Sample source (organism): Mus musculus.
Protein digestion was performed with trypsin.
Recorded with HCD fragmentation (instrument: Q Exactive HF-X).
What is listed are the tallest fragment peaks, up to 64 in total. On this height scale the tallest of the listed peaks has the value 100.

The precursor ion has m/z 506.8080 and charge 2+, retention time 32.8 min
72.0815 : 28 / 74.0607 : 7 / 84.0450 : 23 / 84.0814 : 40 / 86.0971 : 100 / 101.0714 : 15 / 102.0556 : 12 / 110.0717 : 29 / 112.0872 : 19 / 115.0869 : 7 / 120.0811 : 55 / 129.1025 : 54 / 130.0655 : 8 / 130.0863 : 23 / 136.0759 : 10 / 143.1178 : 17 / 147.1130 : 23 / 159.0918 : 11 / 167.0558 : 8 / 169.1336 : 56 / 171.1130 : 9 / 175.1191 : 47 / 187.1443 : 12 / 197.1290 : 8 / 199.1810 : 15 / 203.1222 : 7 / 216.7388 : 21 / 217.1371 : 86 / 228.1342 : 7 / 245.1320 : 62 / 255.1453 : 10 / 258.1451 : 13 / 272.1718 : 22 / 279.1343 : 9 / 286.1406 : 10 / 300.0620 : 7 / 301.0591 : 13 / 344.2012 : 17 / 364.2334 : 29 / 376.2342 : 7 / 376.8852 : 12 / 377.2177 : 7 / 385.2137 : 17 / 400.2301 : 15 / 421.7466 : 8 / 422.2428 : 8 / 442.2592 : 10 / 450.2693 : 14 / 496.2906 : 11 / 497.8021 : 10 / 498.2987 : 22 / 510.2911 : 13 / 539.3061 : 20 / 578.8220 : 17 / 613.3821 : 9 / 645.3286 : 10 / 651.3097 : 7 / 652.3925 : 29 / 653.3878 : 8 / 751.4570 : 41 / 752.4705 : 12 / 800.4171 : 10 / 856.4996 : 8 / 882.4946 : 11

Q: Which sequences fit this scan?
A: LMVLRQPR - very high, 99%

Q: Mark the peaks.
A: 86.0971 -> Imm-L/I, 217.1371 -> a_2+, 245.1320 -> b_2+, 175.1191 -> y_1+, 751.4570 -> y_6-NH3+, 652.3925 -> y_5-NH3+, 72.0815 -> Imm-V, 84.0450 -> Imm-Q-NH3, 272.1718 -> y_2+, 498.2987 -> parent-NH3++, 539.3061 -> y_4-NH3+, 112.0872 -> Imm-R-NH3, 344.2012 -> b_3+, 400.2301 -> y_3+, 101.0714 -> Imm-Q, 450.2693 -> y_7++, 882.4946 -> y_7-NH3+, 255.1453 -> y_2-NH3+, 497.8021 -> parent-H2O++, 613.3821 -> b_5+, 376.2342 -> y_6-NH3++